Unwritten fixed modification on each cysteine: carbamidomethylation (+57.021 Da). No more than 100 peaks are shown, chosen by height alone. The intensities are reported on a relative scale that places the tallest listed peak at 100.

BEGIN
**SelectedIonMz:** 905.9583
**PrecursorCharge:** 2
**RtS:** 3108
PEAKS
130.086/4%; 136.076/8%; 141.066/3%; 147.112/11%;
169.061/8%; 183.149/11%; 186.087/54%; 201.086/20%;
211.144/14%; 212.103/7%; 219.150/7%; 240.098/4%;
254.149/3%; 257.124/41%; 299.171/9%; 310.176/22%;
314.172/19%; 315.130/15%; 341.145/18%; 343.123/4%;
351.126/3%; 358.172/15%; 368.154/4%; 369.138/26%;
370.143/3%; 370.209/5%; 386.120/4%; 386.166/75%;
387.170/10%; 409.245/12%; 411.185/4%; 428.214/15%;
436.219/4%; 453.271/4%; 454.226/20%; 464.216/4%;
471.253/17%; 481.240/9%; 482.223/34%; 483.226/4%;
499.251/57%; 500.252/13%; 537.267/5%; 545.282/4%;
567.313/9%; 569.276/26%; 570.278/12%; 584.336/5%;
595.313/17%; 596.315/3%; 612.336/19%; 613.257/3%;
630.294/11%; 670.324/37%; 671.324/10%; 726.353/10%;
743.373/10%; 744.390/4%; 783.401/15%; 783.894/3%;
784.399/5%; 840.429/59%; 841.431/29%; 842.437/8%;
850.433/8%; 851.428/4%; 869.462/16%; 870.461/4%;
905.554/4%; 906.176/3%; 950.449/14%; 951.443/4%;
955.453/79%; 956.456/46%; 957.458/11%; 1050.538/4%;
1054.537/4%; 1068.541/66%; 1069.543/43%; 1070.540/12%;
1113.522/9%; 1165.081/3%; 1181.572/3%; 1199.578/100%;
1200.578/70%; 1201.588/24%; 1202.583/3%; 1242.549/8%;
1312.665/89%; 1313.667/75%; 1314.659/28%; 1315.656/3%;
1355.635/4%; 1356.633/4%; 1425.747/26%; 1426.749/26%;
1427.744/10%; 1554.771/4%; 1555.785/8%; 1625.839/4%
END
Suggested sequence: ANAEIIMLDGLTCVYK
Chance of being right: 0.99
Modifications: only the fixed ones | Theoretical neutral mass: 1809.9005 Da | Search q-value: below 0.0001 | Measured neutral mass: 1809.902 Da | Residues the ladder does not order: A1-N2
Ion assignments:
* 147.112 = y1
* 310.176 = y2
* 409.245 = y3
* 569.276 = y4
* 670.324 = y5
* 783.401 = y6
* 840.429 = y7
* 955.453 = y8
* 1068.541 = y9
* 1199.578 = y10
* 1312.665 = y11
* 1425.747 = y12
* 1625.839 = y14
* 186.087 = b2
* 257.124 = b3
* 386.166 = b4
* 499.251 = b5
* 612.336 = b6
* 743.373 = b7
* 130.086 = y1-NH3
* 1050.538 = y9-H2O
* 1181.572 = y10-H2O
* 169.061 = b2-NH3
* 240.098 = b3-NH3
* 368.154 = b4-H2O
* 369.138 = b4-NH3
* 481.240 = b5-H2O
* 482.223 = b5-NH3
* 595.313 = b6-NH3
* 726.353 = b7-NH3
* 358.172 = a4
* 471.253 = a5
* 584.336 = a6
* 201.086 = int AE
* 314.172 = int AEI
* 315.130 = int NAE
* 428.214 = int NAEI
* 136.076 = Imm-Y
* 370.143 = b4-NH3 isotope
* 387.170 = b4 isotope
* 483.226 = b5-NH3 isotope
* 500.252 = b5 isotope
* 570.278 = y4 isotope
* 596.315 = b6-NH3 isotope
* 671.324 = y5 isotope
* 784.399 = y6 isotope
* 841.431 = y7 isotope
* 842.437 = y7 2nd isotope
* 956.456 = y8 isotope
* 957.458 = y8 2nd isotope
* 1069.543 = y9 isotope
* 1070.540 = y9 2nd isotope
* 1200.578 = y10 isotope
* 1201.588 = y10 2nd isotope
* 1202.583 = y10 3rd isotope
* 1313.667 = y11 isotope
* 1314.659 = y11 2nd isotope
* 1315.656 = y11 3rd isotope
* 1426.749 = y12 isotope
* 1427.744 = y12 2nd isotope

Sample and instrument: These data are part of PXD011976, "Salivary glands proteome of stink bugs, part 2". The sample was taken from Nezara viridula. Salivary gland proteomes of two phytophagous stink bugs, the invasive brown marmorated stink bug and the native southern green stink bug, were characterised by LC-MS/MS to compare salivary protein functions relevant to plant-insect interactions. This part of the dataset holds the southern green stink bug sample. Experimental condition: material: salivary glands; sex and stage: mature female; extract: soluble protein extract, trypsin digest. Proteolytic enzyme: trypsin. Mass spectrometer: Q Exactive Plus.